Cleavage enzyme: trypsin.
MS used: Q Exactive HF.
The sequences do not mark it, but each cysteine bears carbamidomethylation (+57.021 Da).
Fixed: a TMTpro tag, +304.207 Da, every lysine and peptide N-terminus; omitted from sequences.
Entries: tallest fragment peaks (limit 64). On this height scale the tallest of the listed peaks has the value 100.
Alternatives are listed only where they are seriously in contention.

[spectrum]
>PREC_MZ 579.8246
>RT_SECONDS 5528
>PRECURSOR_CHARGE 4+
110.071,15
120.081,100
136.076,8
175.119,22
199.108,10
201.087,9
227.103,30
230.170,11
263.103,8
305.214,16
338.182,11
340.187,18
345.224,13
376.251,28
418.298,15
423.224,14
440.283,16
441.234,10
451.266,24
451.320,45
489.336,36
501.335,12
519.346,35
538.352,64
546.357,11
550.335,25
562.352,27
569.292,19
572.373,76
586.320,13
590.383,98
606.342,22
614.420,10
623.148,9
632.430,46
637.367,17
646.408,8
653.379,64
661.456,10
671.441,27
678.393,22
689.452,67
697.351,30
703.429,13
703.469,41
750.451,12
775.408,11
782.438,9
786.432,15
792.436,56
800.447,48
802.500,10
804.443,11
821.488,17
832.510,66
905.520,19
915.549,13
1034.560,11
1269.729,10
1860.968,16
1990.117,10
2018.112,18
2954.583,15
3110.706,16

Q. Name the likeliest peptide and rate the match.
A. ALTVPELTQQMFDSK [0.99]

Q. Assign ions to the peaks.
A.
120.081,F immonium
590.383,b3
572.373,b3-H2O
689.452,b4
653.379,y3
538.352,y2
800.447,y4
451.320,y1
489.336,b2
227.103,internal PE
697.351,internal PELTQQ
376.251,b1
671.441,b4-H2O
569.292,internal PELTQ
340.187,internal PEL
305.214,whole tag
915.549,b6
661.456,a4
441.234,internal PELT
199.108,internal PE-CO
782.438,y4-H2O
263.103,internal FD
Apparently also in the isolation window: LTLAELNQVLYR, 3+, precursor 579.68. Ions: y1 175.119, y2 338.182, y3 451.266, b2 519.346, y4 550.335, b3 632.430, y5 678.393, b4 703.469, y6 792.436, b5 832.510, y7 905.520, y8 1034.560